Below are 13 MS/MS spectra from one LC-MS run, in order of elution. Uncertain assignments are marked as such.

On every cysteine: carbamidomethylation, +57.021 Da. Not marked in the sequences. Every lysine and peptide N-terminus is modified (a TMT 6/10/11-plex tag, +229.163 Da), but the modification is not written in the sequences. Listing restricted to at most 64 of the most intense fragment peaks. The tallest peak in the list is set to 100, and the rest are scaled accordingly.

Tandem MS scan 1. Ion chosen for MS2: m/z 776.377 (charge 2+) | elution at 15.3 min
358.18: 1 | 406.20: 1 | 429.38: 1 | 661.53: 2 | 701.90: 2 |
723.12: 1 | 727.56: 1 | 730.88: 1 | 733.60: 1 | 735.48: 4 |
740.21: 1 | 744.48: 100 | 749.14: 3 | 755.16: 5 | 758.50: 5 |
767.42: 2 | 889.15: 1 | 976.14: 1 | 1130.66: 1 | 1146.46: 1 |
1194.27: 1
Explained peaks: 767.42 -> precursor-18^2 | 1146.46 -> b9
Putative peptide: QAM(+15.99)SPSVAECAR
Conf.: 90%
Theoretical neutral mass: 1550.7384 Da; Bond coverage: 1 of 11; From protein: E3 ubiquitin-protein ligase MYCBP2 (MYCBP2, O75592); Position in protein: 3021-3032; Neutral mass: 1550.739 Da

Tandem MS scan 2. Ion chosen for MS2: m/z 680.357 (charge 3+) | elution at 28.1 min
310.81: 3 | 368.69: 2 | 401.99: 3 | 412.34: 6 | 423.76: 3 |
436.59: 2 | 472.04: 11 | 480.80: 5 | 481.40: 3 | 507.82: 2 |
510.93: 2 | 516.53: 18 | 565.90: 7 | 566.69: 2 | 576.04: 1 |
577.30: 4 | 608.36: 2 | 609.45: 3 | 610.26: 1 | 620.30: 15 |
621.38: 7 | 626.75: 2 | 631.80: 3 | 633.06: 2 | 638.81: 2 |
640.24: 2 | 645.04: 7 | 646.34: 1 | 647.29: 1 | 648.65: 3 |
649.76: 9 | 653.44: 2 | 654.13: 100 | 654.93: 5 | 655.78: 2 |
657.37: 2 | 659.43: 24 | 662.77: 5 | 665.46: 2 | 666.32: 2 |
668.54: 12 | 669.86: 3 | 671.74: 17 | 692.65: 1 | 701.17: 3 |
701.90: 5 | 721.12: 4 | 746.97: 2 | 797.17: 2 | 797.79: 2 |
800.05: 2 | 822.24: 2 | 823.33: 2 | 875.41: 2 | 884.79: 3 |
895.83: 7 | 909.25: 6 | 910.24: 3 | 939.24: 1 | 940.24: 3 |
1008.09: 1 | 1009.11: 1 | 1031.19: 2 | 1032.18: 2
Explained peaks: 516.53 -> b8^2 | 565.90 -> b9^2 | 577.30 -> b3 | 609.45 -> b10^2 | 620.30 -> y5 | 621.38 -> y5 isotope | 822.24 -> y7 | 909.25 -> y8 | 910.24 -> y8 isotope
Putative peptide: LSM(+15.99)PQSAAVSTTPPHNR
Conf.: 90%
Theoretical neutral mass: 2038.0469 Da; Bond coverage: 5 of 16; From protein: Ral GTPase-activating protein subunit beta (RALGAPB, Q86X10); Position in protein: 368-384; Neutral mass: 2038.049 Da

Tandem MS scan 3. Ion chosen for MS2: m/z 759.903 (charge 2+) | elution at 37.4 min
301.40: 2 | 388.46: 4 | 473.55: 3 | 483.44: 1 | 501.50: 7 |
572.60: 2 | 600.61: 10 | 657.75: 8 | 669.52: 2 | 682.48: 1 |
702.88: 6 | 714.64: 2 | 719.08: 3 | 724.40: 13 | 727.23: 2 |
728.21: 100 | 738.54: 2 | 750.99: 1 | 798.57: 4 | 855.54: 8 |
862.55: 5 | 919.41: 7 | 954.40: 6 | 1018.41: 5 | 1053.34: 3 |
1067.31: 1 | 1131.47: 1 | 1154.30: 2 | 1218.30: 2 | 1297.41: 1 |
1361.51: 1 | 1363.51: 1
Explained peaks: 301.40 -> b1 | 388.46 -> b2 | 473.55 -> a3 | 483.44 -> b3-18 | 501.50 -> b3 | 600.61 -> b4 | 657.75 -> b5 | 862.55 -> y7 | 919.41 -> y8 | 1018.41 -> y9
Putative peptide: ASIVGPPM(+15.99)SCVR
Conf.: 90%
Theoretical neutral mass: 1517.7897 Da; Bond coverage: 5 of 11; From protein: Endoribonuclease Dicer (DICER1, Q9UPY3); Position in protein: 677-688; Neutral mass: 1517.791 Da

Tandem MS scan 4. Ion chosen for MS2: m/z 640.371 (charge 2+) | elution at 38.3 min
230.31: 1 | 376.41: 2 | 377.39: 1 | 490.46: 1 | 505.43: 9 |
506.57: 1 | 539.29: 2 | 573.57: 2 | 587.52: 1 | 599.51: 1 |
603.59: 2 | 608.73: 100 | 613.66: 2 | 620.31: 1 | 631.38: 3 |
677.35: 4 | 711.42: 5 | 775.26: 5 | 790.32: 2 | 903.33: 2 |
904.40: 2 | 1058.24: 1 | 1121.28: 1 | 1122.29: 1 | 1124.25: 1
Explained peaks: 376.41 -> y1 | 505.43 -> y2 | 506.57 -> y2 isotope | 620.31 -> y3 | 631.38 -> precursor-18^2 | 677.35 -> y4 | 775.26 -> b5
Putative peptide: M(+15.99)LLGDEK
Conf.: 99%
Theoretical neutral mass: 1278.7259 Da; Bond coverage: 4 of 6; From protein: E3 ubiquitin-protein ligase listerin (LTN1, O94822); Position in protein: 632-638; Neutral mass: 1278.727 Da

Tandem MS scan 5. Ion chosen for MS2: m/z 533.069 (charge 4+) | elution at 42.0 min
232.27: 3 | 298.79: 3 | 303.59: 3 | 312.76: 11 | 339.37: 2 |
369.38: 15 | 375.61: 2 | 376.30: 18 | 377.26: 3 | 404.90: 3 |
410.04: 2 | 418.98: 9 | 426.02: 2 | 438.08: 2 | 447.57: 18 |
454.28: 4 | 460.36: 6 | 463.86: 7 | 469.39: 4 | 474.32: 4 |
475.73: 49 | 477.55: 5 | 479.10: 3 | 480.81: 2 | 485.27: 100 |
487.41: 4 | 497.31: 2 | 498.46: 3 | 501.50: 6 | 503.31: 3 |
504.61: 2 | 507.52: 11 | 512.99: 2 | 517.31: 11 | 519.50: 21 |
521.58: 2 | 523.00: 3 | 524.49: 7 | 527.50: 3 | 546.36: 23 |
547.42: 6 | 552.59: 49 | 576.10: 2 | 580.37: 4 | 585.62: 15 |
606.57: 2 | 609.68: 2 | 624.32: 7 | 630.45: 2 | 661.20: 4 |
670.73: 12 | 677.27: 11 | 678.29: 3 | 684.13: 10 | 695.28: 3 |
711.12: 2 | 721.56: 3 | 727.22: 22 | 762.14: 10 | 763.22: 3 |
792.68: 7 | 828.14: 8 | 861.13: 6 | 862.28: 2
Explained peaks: 376.30 -> y1 | 447.57 -> b8^3 | 475.73 -> y2 | 485.27 -> b9^3 | 546.36 -> y3 | 547.42 -> y3 isotope | 552.59 -> b11^3 | 580.37 -> y9^2 | 670.73 -> b8^2 | 677.27 -> y4 | 678.29 -> y4 isotope | 727.22 -> b9^2
Putative peptide: M(+15.99)VHKPSGQIMAVK
Conf.: 99%
Theoretical neutral mass: 2128.2469 Da; Bond coverage: 6 of 12; From protein: Dual specificity mitogen-activated protein kinase kinase 4 (MAP2K4, P45985); Position in protein: 119-131; Neutral mass: 2128.247 Da

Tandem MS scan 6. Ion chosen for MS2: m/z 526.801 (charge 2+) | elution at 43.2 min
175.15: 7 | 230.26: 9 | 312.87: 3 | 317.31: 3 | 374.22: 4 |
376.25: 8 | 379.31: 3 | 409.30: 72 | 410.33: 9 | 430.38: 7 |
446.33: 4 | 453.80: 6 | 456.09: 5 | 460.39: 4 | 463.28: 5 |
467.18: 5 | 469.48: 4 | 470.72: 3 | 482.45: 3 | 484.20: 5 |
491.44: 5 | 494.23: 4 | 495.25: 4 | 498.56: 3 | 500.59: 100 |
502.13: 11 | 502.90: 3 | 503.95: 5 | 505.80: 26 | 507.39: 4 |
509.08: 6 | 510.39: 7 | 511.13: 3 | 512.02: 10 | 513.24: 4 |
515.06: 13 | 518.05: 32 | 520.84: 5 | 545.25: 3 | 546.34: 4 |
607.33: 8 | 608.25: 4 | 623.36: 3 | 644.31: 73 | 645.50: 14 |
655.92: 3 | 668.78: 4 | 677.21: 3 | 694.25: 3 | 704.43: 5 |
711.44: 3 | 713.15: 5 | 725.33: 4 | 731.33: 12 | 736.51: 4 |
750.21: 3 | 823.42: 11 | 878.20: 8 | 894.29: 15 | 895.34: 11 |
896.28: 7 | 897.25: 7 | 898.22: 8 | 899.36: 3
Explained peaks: 175.15 -> y1 | 317.31 -> b1 | 409.30 -> y3 | 410.33 -> y3 isotope | 430.38 -> b2 | 518.05 -> precursor-18^2 | 623.36 -> y5 | 644.31 -> b4 | 645.50 -> b4 isotope | 731.33 -> b5 | 736.51 -> y6
Putative peptide: SLVDSFR
Conf.: 90%
Theoretical neutral mass: 1051.5865 Da; Bond coverage: 5 of 6; From protein: Mitochondrial 2-oxodicarboxylate carrier (SLC25A21, Q9BQT8); Position in protein: 55-61; Neutral mass: 1051.587 Da

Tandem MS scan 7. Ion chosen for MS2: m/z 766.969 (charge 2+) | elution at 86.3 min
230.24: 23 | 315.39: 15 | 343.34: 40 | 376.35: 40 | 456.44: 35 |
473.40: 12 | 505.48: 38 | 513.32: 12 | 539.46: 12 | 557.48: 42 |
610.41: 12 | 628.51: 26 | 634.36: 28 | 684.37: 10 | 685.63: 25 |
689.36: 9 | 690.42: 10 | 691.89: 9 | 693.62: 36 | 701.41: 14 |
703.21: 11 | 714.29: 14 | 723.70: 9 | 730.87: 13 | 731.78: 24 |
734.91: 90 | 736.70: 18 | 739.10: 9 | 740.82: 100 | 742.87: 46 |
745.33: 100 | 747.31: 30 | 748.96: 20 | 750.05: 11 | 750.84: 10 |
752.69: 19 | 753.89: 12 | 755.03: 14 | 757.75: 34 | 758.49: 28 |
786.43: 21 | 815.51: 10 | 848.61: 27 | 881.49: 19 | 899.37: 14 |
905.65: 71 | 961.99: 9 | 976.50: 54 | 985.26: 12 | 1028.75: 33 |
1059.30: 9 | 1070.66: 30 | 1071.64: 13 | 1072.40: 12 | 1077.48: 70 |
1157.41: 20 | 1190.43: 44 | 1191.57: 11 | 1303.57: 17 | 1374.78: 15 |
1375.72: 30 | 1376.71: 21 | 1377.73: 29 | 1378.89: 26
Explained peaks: 315.39 -> a1 | 343.34 -> b1 | 376.35 -> y1 | 456.44 -> b2 | 505.48 -> y2 | 539.46 -> b3-18 or y8^2 | 557.48 -> b3 | 610.41 -> b4-18 | 628.51 -> b4 | 634.36 -> y3 | 685.63 -> b5 | 747.31 -> y4 | 757.75 -> precursor-18^2 | 786.43 -> b6 | 848.61 -> y5 | 881.49 -> b7-18 | 905.65 -> y6 | 976.50 -> y7 | 1028.75 -> b8 | 1077.48 -> y8 | 1190.43 -> y9 | 1191.57 -> y9 isotope
Putative peptide: LLTAGTIEEK
Conf.: 99%
Theoretical neutral mass: 1531.9227 Da; Bond coverage: 9 of 9; From protein: DNA excision repair protein ERCC-6 (ERCC6, Q03468); Position in protein: 962-971; Neutral mass: 1531.923 Da

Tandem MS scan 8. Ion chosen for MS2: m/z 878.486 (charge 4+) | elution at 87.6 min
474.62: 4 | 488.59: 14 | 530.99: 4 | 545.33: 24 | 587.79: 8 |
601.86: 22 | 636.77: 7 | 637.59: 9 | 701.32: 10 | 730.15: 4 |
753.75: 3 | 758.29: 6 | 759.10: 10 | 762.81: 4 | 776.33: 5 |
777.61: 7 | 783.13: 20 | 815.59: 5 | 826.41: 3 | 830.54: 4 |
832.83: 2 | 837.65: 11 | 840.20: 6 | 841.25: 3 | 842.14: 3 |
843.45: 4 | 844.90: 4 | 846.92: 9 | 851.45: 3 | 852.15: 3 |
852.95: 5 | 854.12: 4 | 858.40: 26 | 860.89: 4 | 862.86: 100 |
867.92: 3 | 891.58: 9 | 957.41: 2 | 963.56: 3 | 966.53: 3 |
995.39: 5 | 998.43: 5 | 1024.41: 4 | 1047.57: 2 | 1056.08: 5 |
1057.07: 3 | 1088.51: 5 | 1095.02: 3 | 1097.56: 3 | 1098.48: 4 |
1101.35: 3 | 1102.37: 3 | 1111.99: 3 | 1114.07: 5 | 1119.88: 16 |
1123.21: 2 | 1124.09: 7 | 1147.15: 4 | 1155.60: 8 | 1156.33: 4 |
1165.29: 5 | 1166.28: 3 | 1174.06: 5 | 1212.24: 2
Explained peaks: 488.59 -> b4^2 | 545.33 -> b5^2 | 601.86 -> b6^2 | 701.32 -> b8^2 | 783.13 -> b14^3 | 830.54 -> b3-17 | 891.58 -> b17^3 | 1056.08 -> y14^2 | 1119.88 -> y15^2 | 1155.60 -> y16^2 | 1212.24 -> y17^2
Putative peptide: KPYQLIAQDNETEKPIDSETKM(+15.99)
Conf.: 99%
Theoretical neutral mass: 3509.9099 Da; Bond coverage: 7 of 21; From protein: Excitatory amino acid transporter 1 (SLC1A3, P43003); Position in protein: 521-542; Neutral mass: 3509.915 Da

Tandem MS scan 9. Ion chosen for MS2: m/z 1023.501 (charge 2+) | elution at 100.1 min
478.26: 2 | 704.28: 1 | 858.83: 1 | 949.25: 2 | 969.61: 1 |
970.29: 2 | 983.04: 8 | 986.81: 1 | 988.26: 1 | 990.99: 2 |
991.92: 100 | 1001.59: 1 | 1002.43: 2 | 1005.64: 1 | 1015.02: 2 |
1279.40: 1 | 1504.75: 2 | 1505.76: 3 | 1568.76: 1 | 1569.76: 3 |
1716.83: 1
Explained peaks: 478.26 -> b2
Putative peptide: TFPEM(+15.99)QFFQQENVR
Conf.: 60%
Neutral mass: 2044.987 Da

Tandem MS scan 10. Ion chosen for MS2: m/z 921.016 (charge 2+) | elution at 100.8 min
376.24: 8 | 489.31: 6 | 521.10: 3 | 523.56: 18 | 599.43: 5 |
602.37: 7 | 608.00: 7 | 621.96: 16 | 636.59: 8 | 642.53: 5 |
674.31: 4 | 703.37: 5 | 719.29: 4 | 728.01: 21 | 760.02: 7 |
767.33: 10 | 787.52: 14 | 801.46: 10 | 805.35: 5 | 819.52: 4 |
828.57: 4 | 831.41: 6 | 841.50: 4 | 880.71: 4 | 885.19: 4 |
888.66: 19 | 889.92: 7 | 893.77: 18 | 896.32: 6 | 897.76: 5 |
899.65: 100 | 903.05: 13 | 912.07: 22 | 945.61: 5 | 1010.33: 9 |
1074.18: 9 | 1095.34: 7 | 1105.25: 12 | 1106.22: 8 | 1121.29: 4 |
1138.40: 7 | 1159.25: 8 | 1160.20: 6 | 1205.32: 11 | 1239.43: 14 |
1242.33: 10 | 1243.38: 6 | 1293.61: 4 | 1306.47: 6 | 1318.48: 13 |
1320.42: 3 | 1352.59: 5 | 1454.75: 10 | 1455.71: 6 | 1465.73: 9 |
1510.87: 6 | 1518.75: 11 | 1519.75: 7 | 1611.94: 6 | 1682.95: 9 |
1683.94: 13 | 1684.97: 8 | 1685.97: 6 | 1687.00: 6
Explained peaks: 376.24 -> y1 | 602.37 -> b4 | 703.37 -> b5 | 767.33 -> y4 | 831.41 -> b6 | 896.32 -> y5 | 912.07 -> precursor-18^2 | 1010.33 -> y6 | 1074.18 -> b8 | 1121.29 -> y7-17 | 1138.40 -> y7 | 1205.32 -> b9 | 1239.43 -> y8 | 1318.48 -> b10 | 1352.59 -> y9 | 1465.73 -> b11
Putative peptide: TGTLTQNEMIFK
Conf.: 99%
Theoretical neutral mass: 1840.0170 Da; Bond coverage: 9 of 11; Neutral mass: 1840.017 Da

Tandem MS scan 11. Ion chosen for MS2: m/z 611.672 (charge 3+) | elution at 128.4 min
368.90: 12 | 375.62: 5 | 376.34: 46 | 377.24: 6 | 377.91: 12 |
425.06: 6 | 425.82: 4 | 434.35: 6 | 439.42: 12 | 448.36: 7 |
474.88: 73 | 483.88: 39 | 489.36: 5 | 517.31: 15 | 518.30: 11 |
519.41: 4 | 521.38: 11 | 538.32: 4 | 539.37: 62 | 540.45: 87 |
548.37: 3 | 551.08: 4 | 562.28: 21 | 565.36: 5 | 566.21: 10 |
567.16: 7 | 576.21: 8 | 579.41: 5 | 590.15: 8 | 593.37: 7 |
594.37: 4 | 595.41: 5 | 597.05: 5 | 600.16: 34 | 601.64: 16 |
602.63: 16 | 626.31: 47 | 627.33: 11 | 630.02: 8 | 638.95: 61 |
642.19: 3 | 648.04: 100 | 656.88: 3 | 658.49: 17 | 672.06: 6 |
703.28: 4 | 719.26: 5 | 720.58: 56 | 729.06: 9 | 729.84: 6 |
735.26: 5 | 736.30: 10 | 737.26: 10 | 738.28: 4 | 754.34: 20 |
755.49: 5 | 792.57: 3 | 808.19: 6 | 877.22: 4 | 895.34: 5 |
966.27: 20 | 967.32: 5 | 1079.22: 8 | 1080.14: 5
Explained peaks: 376.34 -> y1 | 377.24 -> y1 isotope | 377.91 -> y4^2 | 439.42 -> b6-18^2 | 448.36 -> b6^2 | 474.88 -> b7-18^2 | 483.88 -> b7^2 | 521.38 -> y2-18 | 539.37 -> y2 | 540.45 -> b8^2 | 562.28 -> a3 | 590.15 -> b3 | 626.31 -> y3 | 627.33 -> y3 isotope | 638.95 -> b10-18^2 | 648.04 -> b10^2 | 719.26 -> b4-18 | 720.58 -> b11-18^2 | 736.30 -> y4-18 | 737.26 -> b4 | 738.28 -> b4 isotope | 754.34 -> y4 | 755.49 -> y4 isotope | 895.34 -> b6 | 966.27 -> b7 | 967.32 -> b7 isotope
Putative peptide: CSLFASALQSYK
Conf.: 99%
Theoretical neutral mass: 1831.9908 Da; Bond coverage: 8 of 11; From protein: Protein mono-ADP-ribosyltransferase PARP16 (PARP16, Q8N5Y8); Position in protein: 24-35; Neutral mass: 1831.994 Da

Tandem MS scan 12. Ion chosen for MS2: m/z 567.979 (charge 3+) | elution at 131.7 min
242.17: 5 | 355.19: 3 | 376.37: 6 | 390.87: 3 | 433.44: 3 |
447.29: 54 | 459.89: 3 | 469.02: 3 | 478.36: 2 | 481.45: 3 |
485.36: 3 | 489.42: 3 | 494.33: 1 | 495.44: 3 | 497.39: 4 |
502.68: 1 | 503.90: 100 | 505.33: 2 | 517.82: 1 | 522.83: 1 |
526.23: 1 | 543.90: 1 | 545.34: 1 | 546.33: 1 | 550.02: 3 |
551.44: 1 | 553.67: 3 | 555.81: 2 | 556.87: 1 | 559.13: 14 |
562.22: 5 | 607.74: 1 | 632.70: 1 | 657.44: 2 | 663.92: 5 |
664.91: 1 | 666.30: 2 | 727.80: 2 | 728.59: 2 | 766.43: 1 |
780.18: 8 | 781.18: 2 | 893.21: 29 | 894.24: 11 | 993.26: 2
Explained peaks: 355.19 -> y3^2 | 497.39 -> b7^2 | 559.13 -> b3 | 993.26 -> b7
Putative peptide: EAEYTLGFWK
Conf.: 90%
Theoretical neutral mass: 1700.9180 Da; Bond coverage: 2 of 9; From protein: Alsin (ALS2, Q96Q42); Position in protein: 888-897; Neutral mass: 1700.915 Da

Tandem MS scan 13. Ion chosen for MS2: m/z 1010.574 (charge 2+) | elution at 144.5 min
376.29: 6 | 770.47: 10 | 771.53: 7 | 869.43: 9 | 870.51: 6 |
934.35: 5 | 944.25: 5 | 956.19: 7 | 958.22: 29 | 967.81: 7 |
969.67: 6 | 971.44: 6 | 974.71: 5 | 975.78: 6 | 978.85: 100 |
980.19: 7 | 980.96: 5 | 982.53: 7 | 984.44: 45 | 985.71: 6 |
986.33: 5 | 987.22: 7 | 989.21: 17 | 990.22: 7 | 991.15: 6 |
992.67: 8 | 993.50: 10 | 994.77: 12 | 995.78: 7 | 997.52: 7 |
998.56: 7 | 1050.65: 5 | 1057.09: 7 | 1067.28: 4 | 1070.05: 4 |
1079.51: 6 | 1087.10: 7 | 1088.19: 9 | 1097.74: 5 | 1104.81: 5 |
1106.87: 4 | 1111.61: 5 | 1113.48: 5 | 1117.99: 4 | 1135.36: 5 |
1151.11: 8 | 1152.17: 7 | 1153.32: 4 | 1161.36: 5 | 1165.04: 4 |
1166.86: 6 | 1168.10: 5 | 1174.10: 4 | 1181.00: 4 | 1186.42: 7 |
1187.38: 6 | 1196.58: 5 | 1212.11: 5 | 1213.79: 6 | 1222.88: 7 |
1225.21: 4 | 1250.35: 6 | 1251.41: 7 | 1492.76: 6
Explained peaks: 376.29 -> y1 | 770.47 -> y5 | 869.43 -> y6 | 984.44 -> y7 | 1250.35 -> b10
Putative peptide: DLSSGTM(+15.99)VDVPALIK
Conf.: 90%
Theoretical neutral mass: 2019.1328 Da; Bond coverage: 4 of 14; From protein: Death-associated protein kinase 1 (DAPK1, P53355); Position in protein: 1094-1108; Neutral mass: 2019.133 Da

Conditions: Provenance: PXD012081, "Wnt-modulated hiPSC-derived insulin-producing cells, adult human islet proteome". The sample was obtained from Homo sapiens. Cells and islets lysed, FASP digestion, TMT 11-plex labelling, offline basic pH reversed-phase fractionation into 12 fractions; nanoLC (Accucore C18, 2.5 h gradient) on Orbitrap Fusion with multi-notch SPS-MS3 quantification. Sample conditions: run type: fraction series; material: hiPSC-derived pancreatic endocrine cells and adult pancreatic islets (mixed in TMT pool); extract: basic pH reversed-phase peptide fraction. Digestion: trypsin. Peptides were fragmented with CID and the spectra were recorded on Orbitrap Fusion. MS2 resolution: low (0.5 m/z tolerance).